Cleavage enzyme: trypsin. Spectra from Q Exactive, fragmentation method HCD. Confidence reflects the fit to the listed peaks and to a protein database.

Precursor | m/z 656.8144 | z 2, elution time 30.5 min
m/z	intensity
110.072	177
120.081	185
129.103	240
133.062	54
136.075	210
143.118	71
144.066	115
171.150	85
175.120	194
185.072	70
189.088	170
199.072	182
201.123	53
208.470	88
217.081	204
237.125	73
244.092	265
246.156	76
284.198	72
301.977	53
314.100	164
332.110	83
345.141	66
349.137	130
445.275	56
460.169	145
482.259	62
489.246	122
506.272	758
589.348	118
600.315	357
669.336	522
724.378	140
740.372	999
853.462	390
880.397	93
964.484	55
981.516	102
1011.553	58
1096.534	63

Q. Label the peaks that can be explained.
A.
ion	m/z
y1 +R	175.120
y2 +A	246.156
y4 +PY	506.272
y5 +Y	669.336
y6 +A	740.372
y7 +L	853.462
y8 +Q	981.516
y9 +D	1096.534
b2 +DT	217.081
b3 +D	332.110
b4 +Q	460.169
y4-NH3	489.246
y8-NH3	964.484
b2-H2O	199.072
b3-H2O	314.100
a2	189.088
internal DQ	244.092
internal TDQ	345.141
imm Y	136.075

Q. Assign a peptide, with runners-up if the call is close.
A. DTDQLAYPYAR
Probability: 99%
Alternatives: n/a

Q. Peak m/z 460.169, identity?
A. mz=460.169; ion=b4; description=the first 4 residues (DTDQ), charge 1+

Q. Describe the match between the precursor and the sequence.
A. The calculated value is m/z 656.8120, and the resulting error is +3.6 ppm.

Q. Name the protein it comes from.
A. cysteine--tRNA ligase (BJF96_g6768, A0A2J8CUM2), residues 633 to 643.

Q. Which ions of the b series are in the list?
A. b2, b3 and b4.